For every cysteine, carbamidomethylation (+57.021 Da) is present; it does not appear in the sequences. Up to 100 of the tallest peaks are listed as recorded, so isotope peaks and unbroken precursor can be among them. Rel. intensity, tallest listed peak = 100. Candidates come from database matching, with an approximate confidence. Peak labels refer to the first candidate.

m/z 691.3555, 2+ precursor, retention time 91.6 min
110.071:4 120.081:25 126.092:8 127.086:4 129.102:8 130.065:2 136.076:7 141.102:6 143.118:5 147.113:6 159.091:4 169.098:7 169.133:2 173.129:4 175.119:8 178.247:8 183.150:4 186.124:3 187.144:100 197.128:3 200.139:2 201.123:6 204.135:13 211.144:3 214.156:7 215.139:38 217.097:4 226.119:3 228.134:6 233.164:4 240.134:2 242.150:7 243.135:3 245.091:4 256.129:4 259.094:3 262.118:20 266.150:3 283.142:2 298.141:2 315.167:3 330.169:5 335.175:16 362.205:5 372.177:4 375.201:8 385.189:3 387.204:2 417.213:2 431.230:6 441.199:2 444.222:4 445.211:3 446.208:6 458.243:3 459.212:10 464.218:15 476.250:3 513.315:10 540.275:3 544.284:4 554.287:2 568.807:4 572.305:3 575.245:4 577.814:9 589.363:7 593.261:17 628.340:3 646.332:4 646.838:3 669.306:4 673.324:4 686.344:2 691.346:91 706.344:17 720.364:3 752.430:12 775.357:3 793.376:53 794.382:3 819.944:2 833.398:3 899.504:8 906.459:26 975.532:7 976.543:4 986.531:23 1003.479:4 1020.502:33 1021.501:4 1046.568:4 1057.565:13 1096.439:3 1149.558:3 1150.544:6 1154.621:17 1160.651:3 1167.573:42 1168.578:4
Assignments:
ion	m/z
imm(F)	120.081
y1-H2O+	129.102
y1+	147.113
LS-CO internal	173.129
y2-H2O+	186.124
a2+	187.144
b2-H2O+	197.128
LS internal	201.123
y2+	204.135
b2+	215.139
LE internal	243.135
EE internal	259.094
FN internal	262.118
NLS internal	315.167
SLE internal	330.169
y3+	335.175
b3+	362.205
LEE internal	372.177
LFN internal	375.201
y4-H2O+	446.208
b4-H2O+	458.243
SLEE internal	459.212
y4+	464.218
b4+	476.250
b5-NH3+	572.305
y5-H2O+	575.245
y5+	593.261
y6+	706.344
y7+	793.376
y7+ 13C	794.382
y8+	906.459
y9-NH3+	1003.479
y9+	1020.502
y9+ 13C	1021.501
y10-H2O+	1149.558
y10-NH3+	1150.544
y10+	1167.573
y10+ 13C	1168.578
Peptide candidates:
#1 TLFNLSLEEMGK	firm
Mods: none
Molecular formula: C61H100N14O20S
Monoisotopic mass: 1380.6959 Da
Mass error: +0.4 ppm
Backbone bonds with an ion: 10 of 11
Precursor neutral mass: 1380.696 Da
Order not fixed by the main ion series: T1-L2
Likely interfering peptide: GGLPASFYTLVTR, charge 2, m/z 691.38; its peaks: y1+ 175.119, b3+ 228.134, y5+ 589.363, y6+ 752.430, y7+ 899.504, y8+ 986.531, y9+ 1057.565, y10+ 1154.621

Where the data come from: Sample organism: Moorella thermoacetica ATCC 39073. Sample conditions: strain: ATCC 39073. Proteins were cut into peptides with trypsin. Precursors were fragmented using HCD; instrument: Orbitrap Fusion Lumos.